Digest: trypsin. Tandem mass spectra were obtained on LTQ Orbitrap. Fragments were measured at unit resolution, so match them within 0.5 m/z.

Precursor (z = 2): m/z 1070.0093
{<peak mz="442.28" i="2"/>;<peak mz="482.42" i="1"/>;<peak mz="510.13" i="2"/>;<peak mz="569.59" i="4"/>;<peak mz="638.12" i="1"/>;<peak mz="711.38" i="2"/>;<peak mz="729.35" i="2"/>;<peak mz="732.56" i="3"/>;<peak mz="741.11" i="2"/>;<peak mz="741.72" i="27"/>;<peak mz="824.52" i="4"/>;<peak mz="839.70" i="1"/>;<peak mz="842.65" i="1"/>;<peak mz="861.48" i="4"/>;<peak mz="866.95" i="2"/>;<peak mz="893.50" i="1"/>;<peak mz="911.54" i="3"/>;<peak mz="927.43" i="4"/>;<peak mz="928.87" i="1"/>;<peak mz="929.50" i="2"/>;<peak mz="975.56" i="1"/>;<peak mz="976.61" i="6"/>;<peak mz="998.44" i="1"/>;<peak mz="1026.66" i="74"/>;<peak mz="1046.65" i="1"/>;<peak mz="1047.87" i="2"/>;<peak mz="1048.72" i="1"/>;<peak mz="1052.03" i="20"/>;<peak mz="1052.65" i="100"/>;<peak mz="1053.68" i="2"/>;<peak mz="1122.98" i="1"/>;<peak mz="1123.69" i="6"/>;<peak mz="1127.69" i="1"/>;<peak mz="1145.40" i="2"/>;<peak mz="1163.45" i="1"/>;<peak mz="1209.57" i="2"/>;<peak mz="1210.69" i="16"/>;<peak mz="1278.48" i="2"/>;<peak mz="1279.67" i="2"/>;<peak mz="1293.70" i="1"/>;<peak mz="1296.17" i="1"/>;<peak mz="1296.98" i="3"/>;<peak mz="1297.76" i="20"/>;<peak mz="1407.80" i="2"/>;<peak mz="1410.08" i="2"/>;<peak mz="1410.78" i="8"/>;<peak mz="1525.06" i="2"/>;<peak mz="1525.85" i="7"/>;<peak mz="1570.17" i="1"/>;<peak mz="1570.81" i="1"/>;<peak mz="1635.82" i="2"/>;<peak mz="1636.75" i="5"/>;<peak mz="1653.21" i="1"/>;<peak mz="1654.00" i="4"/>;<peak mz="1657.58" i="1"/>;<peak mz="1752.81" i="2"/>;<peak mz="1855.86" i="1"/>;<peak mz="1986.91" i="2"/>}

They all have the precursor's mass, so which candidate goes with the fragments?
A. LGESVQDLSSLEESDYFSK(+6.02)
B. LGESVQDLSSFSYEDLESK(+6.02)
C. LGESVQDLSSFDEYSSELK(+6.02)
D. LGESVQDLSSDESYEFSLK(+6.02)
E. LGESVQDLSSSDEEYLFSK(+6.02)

C; LGESVQDLSSFDEYSSELK(+6.02). For the b and y ions, the match counts are 11 for A, 15 for B, 21 for C, 11 for D and 11 for E.

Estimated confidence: very high
Peak annotations: y11 1297.76 | y10 1210.69 | y12 1410.78 | y13 1525.85 | y9 1123.69 | y8 976.61 | y14-NH3 1636.75 | y14 1654.00 | y7 861.48 | b8-H2O 824.52 | y5 569.59 | y6 732.56 | b9-H2O 911.54 | b7 729.35 | b9 929.50 | y14-H2O 1635.82 | b13 1407.80 | y4 482.42 | b14 1570.81